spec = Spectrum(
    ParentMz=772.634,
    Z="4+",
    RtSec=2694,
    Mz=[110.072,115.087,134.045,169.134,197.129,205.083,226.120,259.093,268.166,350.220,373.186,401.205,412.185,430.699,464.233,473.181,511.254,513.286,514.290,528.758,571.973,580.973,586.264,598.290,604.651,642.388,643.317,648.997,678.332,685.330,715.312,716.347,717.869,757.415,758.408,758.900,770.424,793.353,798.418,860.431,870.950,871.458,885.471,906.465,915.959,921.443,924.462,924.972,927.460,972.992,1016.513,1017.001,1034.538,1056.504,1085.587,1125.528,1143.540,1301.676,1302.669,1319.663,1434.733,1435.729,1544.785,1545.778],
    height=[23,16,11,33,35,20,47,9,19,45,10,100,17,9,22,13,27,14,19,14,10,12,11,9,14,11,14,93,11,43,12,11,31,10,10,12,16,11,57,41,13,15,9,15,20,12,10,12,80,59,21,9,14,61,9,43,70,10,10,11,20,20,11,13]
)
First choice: VLHYGDLEESPQGEVPHDSLQDKLPVAD (prob. 99%)
Elemental formula: C135H207N35O48
Matched intensity: 81%
Protein: Engulfment and cell motility protein 1 (ELMO1, Q92556)
Protein positions: 585-612
Measured neutral mass: 3086.507 Da
What each peak is: 134.05 [y1]; 205.08 [y2]; 401.21 [y4]; 514.29 [y5]; 642.39 [y6]; 757.42 [y7]; 885.47 [y8]; 1085.59 [y10]; 1434.73 [y13]; 717.87 [y13²⁺]; 860.43 [y16²⁺]; 924.46 [y17²⁺]; 972.99 [y18²⁺]; 649.00 [y18³⁺]; 1016.51 [y19²⁺]; 350.22 [b3]; 513.29 [b4]; 685.33 [b6]; 798.42 [b7]; 927.46 [b8]; 464.23 [b8²⁺]; 1056.50 [b9]; 528.76 [b9²⁺]; 1143.54 [b10]; 1319.66 [y12-H2O]; 915.96 [y17-NH3²⁺]; 1125.53 [b10-H2O]; 770.42 [a7]; 169.13 [internal VP-CO]; 197.13 [internal VP]; 226.12 [internal PQ]; 259.09 [internal EE]; 268.17 [internal PVA]; 412.19 [internal PQGE]; 473.18 [internal HYGD]; 511.25 [internal PQGEV]; 110.07 [immonium H]; 924.97 [y17²⁺ isotope]; 1435.73 [y13 isotope]

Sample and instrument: The analysed material came from Homo sapiens. The fragments were produced by HCD.